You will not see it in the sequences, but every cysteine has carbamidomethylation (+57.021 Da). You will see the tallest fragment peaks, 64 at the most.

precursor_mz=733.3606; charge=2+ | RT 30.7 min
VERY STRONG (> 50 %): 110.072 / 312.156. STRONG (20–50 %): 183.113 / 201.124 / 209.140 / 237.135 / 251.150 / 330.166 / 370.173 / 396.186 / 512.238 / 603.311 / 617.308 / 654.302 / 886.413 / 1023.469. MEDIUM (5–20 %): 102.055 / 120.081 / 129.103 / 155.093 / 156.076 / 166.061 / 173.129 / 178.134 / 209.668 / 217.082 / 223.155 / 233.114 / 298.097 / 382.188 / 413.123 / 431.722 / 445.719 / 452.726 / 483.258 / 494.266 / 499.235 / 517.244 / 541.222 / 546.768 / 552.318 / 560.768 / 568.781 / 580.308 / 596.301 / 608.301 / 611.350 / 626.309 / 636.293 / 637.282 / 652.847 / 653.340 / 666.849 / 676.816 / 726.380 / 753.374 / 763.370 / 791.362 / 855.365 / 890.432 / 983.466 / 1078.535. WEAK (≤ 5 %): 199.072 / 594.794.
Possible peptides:
1) LSELHCDKLHVD (confidence 99%)
Mods: only the fixed ones
Explained intensity: 68%
Backbone bonds with an ion: 11 of 11
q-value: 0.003
Specificity: one end was not made by the enzyme
Peak annotations: 102.055 is E immonium | 110.072 is H immonium | 173.129 is a2 | 183.113 is b2-H2O | 199.072 is SE-H2O internal | 201.124 is b2 | 209.140 is HV-CO internal | 217.082 is SE internal | 223.155 is LH-CO internal | 233.114 is y2 | 237.135 is HV internal | 251.150 is LH internal | 298.097 is HC internal | 312.156 is b3-H2O | 330.166 is b3 | 370.173 is y3 | 413.123 is HCD internal | 483.258 is y4 | 512.238 is y8 2+ | 517.244 is CDKL internal | 541.222 is HCDK internal | 552.318 is a5 | 568.781 is y9 2+ | 580.308 is b5 | 608.301 is b10-H2O 2+ | 611.350 is y5 | 617.308 is b10 2+ | 666.849 is b11 2+ | 676.816 is y11 2+ | 726.380 is y6 | 855.365 is b7 | 886.413 is y7 | 983.466 is b8 | 1023.469 is y8 | 1078.535 is b9-H2O

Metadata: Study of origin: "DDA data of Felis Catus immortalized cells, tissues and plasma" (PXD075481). The sample material stems from Felis catus. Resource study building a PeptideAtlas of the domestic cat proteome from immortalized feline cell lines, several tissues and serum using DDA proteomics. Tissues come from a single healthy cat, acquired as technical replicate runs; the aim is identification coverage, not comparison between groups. The sample: material: brain tissue; health: healthy. The proteins were cleaved with trypsin. Mass spectrometer Q Exactive HF, fragmentation HCD.